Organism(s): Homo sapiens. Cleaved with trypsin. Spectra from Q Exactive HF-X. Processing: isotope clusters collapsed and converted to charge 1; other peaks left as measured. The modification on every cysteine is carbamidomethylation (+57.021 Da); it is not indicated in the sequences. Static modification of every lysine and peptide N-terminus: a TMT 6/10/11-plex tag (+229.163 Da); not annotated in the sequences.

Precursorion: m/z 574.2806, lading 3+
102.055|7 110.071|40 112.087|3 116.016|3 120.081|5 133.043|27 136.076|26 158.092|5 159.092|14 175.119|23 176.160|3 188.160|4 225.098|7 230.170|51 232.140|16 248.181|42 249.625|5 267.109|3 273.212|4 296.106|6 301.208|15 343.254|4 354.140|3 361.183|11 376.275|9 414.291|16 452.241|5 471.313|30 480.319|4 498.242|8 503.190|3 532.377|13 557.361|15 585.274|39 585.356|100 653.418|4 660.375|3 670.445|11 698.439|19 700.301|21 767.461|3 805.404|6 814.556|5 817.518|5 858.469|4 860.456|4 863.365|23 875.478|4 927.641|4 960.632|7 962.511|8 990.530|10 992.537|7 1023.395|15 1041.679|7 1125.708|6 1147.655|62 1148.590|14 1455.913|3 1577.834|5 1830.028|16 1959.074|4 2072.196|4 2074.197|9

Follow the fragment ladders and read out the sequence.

For precursor m/z 574.2806 and charge 3+: neutral mass 1719.820 Da.

y series, C-terminal residue first, counted from water plus a proton (19.018):
y1 175.119: +156.101 = R
y2 232.140: +57.021 = G
y3 361.183: +129.043 = E
y4 498.242: +137.059 = H
y5 585.274: +87.032 = S
y6 700.301: +115.027 = D
y7 863.365: +163.064 = Y
y8 1023.395: +160.030 = C(+57.02)
Gap from the last y ion to MH+: 697.43 = a gap that this step does not resolve

Starting from a proton (1.007), the b series reads from the N-terminus:
b1 301.208: +300.201 = A with the terminal +229.16
b2 414.291: +113.083 = L/I
b3 471.313: +57.022 = G
b4 585.356: +114.043 = N
b5 698.439: +113.083 = L/I
b6 858.469: +160.030 = C(+57.02)

The peptide ALGNICYDSHEGR is the match, with a theoretical mass of 1719.820 Da. Telling L from I takes more than these masses.

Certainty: very strong
Labelled peaks:
imm(E) 102.06
imm(H) 110.07
imm(R-NH3) 112.09
imm(C(cam)) 133.04
imm(Y) 136.08
y1-NH3 158.09
y1 175.12
SH internal 225.10
tag ion 230.17
y2 232.14
y4^2 249.63
HE internal 267.11
a1 273.21
b1 301.21
SHE internal 354.14
y3 361.18
b2 414.29
b3 471.31
y4 498.24
y8-H2O^2 503.19
a4 557.36
y5 585.27
b4 585.36
a5 670.45
b5 698.44
y6 700.30
b6 858.47
y7 863.37
y8 1023.40